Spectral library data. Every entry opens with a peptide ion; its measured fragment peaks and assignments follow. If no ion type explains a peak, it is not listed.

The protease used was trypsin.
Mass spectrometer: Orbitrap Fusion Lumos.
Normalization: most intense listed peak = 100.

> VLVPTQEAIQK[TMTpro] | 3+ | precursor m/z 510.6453
(185.164 39) (a2),(213.159 59) (b2),(226.164 6) (y1++),(230.113 9) (int. TQ),(258.108 9) (int. QE)
(281.679 17) (y2-NH3++),(290.193 4) (y2++),(305.214 11) (whole tag),(309.155 15) (int. PTQ-H2O),(311.135 4) (int. QEA-H2O)
(312.228 8) (b3),(327.165 25) (int. PTQ),(329.145 14) (int. QEA),(359.155 6) (int. TQE),(426.233 5) (int. VPTQ)
(430.193 5) (int. TQEA),(451.320 100) (y1),(456.208 37) (int. PTQE),(527.245 38) (int. PTQEA),(561.370 12) (y2-H2O)
(562.351 41) (y2-NH3),(579.378 81) (y2),(609.854 5) (y8++),(638.388 6) (b6),(640.329 7) (int. PTQEAI)
(692.462 26) (y3),(763.501 18) (y4),(767.427 8) (b7),(838.467 5) (b8),(892.537 10) (y5)
(1121.650 2) (y7)
Chance of being right: 0.99

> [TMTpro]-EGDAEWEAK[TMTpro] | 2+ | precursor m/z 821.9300
(305.215 44) (whole tag),(434.257 35) (b1),(451.319 96) (y1),(463.282 66) (a2),(522.357 100) (y2)
(606.304 100) (b3),(651.400 57) (y3),(677.342 58) (b4),(806.385 89) (b5),(837.478 51) (y4)
(966.522 29) (y5),(992.461 34) (b6),(1037.561 61) (y6),(1121.503 75) (b7),(1192.545 60) (b8)
Chance of being right: 0.99